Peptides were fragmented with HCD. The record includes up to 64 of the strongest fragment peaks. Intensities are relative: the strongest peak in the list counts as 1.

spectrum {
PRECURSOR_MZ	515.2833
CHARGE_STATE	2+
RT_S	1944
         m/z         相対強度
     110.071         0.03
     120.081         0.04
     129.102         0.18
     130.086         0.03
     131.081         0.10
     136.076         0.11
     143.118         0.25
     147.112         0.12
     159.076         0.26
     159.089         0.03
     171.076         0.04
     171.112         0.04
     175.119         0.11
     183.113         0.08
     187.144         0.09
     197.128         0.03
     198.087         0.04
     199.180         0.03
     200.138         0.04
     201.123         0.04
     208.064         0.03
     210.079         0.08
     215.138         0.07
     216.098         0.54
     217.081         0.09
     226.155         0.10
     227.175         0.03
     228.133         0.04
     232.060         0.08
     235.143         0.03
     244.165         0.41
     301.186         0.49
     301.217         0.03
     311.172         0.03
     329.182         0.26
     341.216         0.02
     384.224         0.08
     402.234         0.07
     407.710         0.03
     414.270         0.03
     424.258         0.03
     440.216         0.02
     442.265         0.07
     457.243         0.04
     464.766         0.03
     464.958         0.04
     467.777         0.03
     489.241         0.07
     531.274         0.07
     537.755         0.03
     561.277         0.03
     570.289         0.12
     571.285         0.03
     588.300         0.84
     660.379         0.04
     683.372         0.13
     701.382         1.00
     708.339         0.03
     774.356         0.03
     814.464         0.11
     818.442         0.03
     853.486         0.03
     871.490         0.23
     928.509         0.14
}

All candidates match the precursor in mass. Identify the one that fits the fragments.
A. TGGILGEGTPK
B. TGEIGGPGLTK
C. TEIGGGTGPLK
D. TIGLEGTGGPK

A, i.e. TGGILGEGTPK. Matched ions (b and y): 13 for A, 5 for B, 4 for C and 6 for D.

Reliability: high, 99%
Peaks accounted for:
* 701.382 = y7
* 588.300 = y6
* 216.098 = b3
* 301.186 = a4
* 244.165 = y2
* 159.076 = b2
* 329.182 = b4
* 143.118 = internal GI-CO
* 871.490 = y9
* 129.102 = y1-H2O
* 928.509 = y10
* 683.372 = y7-H2O
* 570.289 = y6-H2O
* 147.112 = y1
* 814.464 = y8
* 131.081 = a2
* 226.155 = y2-H2O
* 384.224 = y4-H2O
* 531.274 = y5
* 402.234 = y4
* 442.265 = b5
* 171.112 = internal GI
* 228.133 = internal GGI
* 198.087 = b3-H2O
* 414.270 = a5
* 311.172 = b4-H2O
* 130.086 = y1-NH3
* 199.180 = internal IL-CO
* 424.258 = b5-H2O
* 227.175 = internal IL
* 341.216 = internal GGIL